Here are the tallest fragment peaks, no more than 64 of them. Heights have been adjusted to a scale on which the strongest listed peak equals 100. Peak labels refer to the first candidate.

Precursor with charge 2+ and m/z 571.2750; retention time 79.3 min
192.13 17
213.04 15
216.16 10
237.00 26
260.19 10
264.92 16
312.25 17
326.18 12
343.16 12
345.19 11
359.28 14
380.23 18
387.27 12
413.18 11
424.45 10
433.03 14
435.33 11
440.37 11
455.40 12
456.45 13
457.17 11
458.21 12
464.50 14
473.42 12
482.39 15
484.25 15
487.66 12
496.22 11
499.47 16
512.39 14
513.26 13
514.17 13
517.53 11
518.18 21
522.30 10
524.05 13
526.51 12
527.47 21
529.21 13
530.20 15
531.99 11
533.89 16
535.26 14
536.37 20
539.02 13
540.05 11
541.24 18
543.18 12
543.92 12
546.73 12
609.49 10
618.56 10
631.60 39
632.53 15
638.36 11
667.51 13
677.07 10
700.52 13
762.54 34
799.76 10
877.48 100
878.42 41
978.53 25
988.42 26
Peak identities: 260.19: y2; 380.23: b3; 518.18: y4; 631.60: y5; 632.53: y5+i; 762.54: y6; 877.48: y7; 878.42: y7+i; 978.53: y8
Proposed peptides: {"YTDMLEELK": "98%"}
PTMs: none
Molecular formula: C50H80N10O18S
Share of listed intensity explained: 29%
Cleavages seen: 6 of 8
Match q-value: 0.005
Measured neutral mass: 1140.535 Da
Order taken from the database: L8-K9

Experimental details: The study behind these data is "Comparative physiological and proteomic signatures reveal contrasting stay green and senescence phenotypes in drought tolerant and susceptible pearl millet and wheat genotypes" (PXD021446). The study covers Triticum aestivum and [Pennisetum] glaucum subsp. monodii. Recorded for this sample: extract: total protein, SDS-PAGE pre-fractionated, in-gel tryptic digest. The sample was digested using trypsin. The mass spectrometer used was LTQ Orbitrap Elite, with CID as the fragmentation method. Low-resolution MS/MS; allow 0.5 m/z on fragment masses.